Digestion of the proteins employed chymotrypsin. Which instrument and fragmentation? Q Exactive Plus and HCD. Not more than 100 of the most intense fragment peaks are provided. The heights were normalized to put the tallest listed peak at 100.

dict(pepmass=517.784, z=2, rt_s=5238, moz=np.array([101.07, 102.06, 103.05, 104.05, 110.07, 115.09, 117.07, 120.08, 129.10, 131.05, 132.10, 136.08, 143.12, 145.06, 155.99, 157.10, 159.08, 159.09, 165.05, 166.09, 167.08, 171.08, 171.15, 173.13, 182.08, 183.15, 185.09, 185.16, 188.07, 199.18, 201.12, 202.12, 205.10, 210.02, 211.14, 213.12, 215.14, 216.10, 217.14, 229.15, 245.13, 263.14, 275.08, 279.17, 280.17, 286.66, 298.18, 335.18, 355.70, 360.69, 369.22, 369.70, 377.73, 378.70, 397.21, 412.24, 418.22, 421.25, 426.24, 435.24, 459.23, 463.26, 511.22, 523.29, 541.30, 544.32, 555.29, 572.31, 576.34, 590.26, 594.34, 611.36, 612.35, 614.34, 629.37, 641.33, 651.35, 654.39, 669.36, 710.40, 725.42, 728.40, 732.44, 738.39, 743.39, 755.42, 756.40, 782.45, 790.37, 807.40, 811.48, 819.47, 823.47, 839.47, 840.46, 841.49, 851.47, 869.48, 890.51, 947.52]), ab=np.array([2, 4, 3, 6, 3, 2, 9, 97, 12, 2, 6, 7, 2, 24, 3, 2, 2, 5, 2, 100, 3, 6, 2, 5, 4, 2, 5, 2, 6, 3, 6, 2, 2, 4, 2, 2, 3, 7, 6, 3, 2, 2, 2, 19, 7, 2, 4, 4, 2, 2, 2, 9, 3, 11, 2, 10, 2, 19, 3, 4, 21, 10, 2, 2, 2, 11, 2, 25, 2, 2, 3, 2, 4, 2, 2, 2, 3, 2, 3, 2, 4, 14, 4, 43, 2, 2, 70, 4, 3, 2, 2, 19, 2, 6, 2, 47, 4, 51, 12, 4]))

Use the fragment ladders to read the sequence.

A neutral mass of 1033.553 Da follows from the precursor at m/z 517.784 with charge 2+.

We read the y series from the C-terminus, starting from water plus a proton (19.018):
y1 166.09: +147.07 = F
y2 279.17: +113.08 = L/I
y4 463.26: +184.09 = a gap consistent with P + S
y5 576.34: +113.08 = L/I
y6 732.44: +156.10 = R
y7 819.47: +87.03 = S
y8 890.51: +71.04 = A
y9 947.52: +57.01 = G
From the final y ion to the full peptide (MH+): 87.04 = S

Start at 1.007 (a proton) and follow the b series from the N-terminus:
b2 145.06: +144.05 = a gap consistent with G + S
b3 216.10: +71.04 = A
b5 459.23: +243.13 = a gap consistent with D + K, or R + S
b6 572.31: +113.08 = L/I
b7 669.36: +97.05 = P
b8 756.40: +87.04 = S
b9 869.48: +113.08 = L/I
Step from the last b ion to MH+ less water: 147.07 = F

The assignment is SGASRLPSLF, and calculation gives its mass as 1033.556 Da. The steps do not tell L from I, so the letters chosen there are not shown by the ladders.

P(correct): 0.99
Peak assignments:
| m/z | ion |
|---|---|
| 166.09 | y1 |
| 120.08 | imm. F |
| 756.40 | b8 |
| 869.48 | b9 |
| 841.49 | a9 |
| 738.39 | b8-H2O |
| 572.31 | b6 |
| 145.06 | b2 |
| 459.23 | b5 |
| 279.17 | y2 |
| 819.47 | y7 |
| 728.40 | a8 |
| 890.51 | y8 |
| 544.32 | a6 |
| 378.70 | b8++ |
| 463.26 | y4 |
| 117.07 | a2 |
| 369.70 | b8-H2O++ |
| 216.10 | b3 |
| 280.17 | internal-LPS-H2O |
| 201.12 | internal-SL |
| 185.09 | internal-PS |
| 173.13 | internal-SL-CO |
| 335.18 | b7++ |
| 947.52 | y9 |
| 298.18 | internal-LPS |
| 851.47 | b9-H2O |
| 732.44 | y6 |
| 435.24 | b9++ |
| 669.36 | b7 |
| 426.24 | b9-H2O++ |
| 651.35 | b7-H2O |
| 167.08 | internal-PS-H2O |
| 555.29 | b6-NH3 |
| 211.14 | internal-LP |
| 576.34 | y5 |
| 286.66 | b6++ |
| 159.08 | internal-AS |
| 157.10 | internal-PS-CO |
| 183.15 | internal-LP-CO |